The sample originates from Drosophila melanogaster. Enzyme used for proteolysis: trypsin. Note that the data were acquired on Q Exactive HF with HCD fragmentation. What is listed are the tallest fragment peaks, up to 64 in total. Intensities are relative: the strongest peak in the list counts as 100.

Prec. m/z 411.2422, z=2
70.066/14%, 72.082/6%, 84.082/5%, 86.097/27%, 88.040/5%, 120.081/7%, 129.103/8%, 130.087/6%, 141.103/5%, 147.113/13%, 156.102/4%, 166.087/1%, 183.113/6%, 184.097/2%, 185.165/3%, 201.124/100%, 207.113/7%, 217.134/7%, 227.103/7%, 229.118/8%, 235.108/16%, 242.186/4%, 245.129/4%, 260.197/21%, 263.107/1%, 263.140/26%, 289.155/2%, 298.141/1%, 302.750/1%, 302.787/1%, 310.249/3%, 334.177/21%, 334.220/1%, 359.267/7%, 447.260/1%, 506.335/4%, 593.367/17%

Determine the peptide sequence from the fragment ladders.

A neutral mass of 820.470 Da follows from the precursor at m/z 411.2422 with charge 2+.

Series: y; read from: C-terminus; start: water plus a proton (19.018):
y1 147.113: +128.095 = K
y2 260.197: +113.084 = L/I
y3 359.267: +99.070 = V
y4 506.335: +147.068 = F
y5 593.367: +87.032 = S
Last y -> MH+ (whole peptide): 228.11 = a gap, perhaps D + L/I, or E + V, or M + P

Partial sequence: [228.11 Da]SFVLK. Read L as L or I.

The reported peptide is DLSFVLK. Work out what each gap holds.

- DL: calculated 228.111, observed 228.11
The whole peptide comes to 820.469 Da, against 820.470 measured.

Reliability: 98%
Annotated peaks: 72.082 Imm-V; 84.082 Imm-K-NH3; 86.097 Imm-L/I; 88.040 a1; 120.081 Imm-F; 129.103 y1-H2O; 130.087 y1-NH3; 147.113 y1; 201.124 a2; 207.113 SF-CO internal; 229.118 b2; 235.108 SF internal; 242.186 y2-H2O; 260.197 y2; 298.141 b3-H2O; 334.177 SFV internal; 359.267 y3; 447.260 LSFV internal; 506.335 y4; 593.367 y5